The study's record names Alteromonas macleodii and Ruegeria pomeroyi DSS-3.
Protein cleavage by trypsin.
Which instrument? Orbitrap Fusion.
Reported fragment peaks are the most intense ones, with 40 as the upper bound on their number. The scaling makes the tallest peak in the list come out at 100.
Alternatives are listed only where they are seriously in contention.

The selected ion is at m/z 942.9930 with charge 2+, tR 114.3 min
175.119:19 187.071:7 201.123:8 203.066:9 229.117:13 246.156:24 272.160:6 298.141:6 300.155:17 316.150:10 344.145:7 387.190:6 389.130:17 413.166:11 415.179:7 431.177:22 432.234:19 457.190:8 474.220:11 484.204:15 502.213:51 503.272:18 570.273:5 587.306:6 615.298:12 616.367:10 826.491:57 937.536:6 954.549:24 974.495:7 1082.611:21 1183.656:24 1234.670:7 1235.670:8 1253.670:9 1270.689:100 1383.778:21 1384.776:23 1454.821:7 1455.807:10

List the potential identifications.
SDLDAISTQQPILAWAR, very high, 99%

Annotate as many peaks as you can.
175.119 → y1 +R
246.156 → y2 +A
432.234 → y3 +W
503.272 → y4 +A
826.491 → y7 +PIL
954.549 → y8 +Q
1082.611 → y9 +Q
1183.656 → y10 +T
1270.689 → y11 +S
1383.778 → y12 +I
1454.821 → y13 +A
203.066 → b2 +SD
316.150 → b3 +L
431.177 → b4 +D
502.213 → b5 +A
615.298 → b6 +I
1253.670 → y11-NH3
298.141 → b3-H2O
413.166 → b4-H2O
484.204 → b5-H2O
474.220 → a5
587.306 → a6
187.071 → int. DA
201.123 → int. IS
229.117 → int. DL
272.160 → int. AIS
300.155 → int. LDA
344.145 → int. DLD
387.190 → int. DAIS
415.179 → int. DLDA
1384.776 → y12 13C

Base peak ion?
The ion y11 gives the peak at m/z 1270.689; it corresponds to the last 11 residues (STQQPILAWAR), charge 1+.